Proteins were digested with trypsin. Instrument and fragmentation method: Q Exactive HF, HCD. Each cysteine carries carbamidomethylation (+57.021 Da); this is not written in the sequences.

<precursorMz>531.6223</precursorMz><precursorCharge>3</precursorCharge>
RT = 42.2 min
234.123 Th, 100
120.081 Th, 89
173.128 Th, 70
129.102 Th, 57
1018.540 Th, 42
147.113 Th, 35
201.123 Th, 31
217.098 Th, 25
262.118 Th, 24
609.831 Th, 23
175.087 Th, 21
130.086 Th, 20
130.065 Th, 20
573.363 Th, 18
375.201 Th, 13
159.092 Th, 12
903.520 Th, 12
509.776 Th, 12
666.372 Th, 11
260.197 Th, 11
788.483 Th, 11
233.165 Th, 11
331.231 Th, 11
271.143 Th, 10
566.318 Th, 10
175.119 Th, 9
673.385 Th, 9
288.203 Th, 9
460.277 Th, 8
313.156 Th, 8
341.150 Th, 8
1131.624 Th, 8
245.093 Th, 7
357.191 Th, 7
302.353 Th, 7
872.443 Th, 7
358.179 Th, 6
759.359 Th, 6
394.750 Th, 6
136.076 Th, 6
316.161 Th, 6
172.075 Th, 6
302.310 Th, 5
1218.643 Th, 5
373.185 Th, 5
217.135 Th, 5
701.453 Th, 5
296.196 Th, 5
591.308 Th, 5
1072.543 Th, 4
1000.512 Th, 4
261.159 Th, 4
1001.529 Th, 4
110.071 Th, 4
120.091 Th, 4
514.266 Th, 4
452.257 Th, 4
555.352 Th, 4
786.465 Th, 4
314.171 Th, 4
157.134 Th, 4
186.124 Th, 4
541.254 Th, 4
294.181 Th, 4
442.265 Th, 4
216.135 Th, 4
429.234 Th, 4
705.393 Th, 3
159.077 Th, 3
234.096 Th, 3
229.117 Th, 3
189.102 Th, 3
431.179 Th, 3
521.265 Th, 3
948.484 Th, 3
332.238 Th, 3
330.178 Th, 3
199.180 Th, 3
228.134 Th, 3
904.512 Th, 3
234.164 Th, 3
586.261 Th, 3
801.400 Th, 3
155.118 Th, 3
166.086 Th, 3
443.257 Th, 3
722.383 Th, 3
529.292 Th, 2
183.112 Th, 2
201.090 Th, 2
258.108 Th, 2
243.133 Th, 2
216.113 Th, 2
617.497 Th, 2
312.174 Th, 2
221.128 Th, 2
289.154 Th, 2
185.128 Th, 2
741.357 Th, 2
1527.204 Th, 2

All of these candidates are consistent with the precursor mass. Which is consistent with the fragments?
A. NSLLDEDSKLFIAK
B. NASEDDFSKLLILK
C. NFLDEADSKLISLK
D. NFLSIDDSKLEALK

D - NFLSIDDSKLEALK.

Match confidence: high
What each peak is: 234.123 -> a2, 120.081 -> F immonium, 173.128 -> int. LS-CO, 129.102 -> y1-H2O, 1018.540 -> y9, 147.113 -> y1, 201.123 -> int. LS, 262.118 -> b2, 609.831 -> y11++, 130.086 -> y1-NH3, 573.363 -> y5, 375.201 -> b3, 903.520 -> y8, 509.776 -> y9++, 666.372 -> y12++, 260.197 -> y2, 788.483 -> y7, 233.165 -> int. FL-CO, 331.231 -> y3, 566.318 -> y10++, 460.277 -> y4, 1131.624 -> y10, 245.093 -> b2-NH3, 357.191 -> b3-H2O, 358.179 -> b3-NH3, 394.750 -> y7++, 1218.643 -> y11, 701.453 -> y6, 1000.512 -> y9-H2O, 261.159 -> int. FL, 1001.529 -> y9-NH3, 452.257 -> y8++, 555.352 -> y5-H2O, 314.171 -> int. LEA, 157.134 -> int. AL-CO, 442.265 -> y4-H2O, 216.135 -> int. SK, 429.234 -> int. LSID, 229.117 -> int. ID, 431.179 -> int. SIDD, 443.257 -> y4-NH3, 183.112 -> int. LS-H2O, 243.133 -> int. LE, 185.128 -> int. AL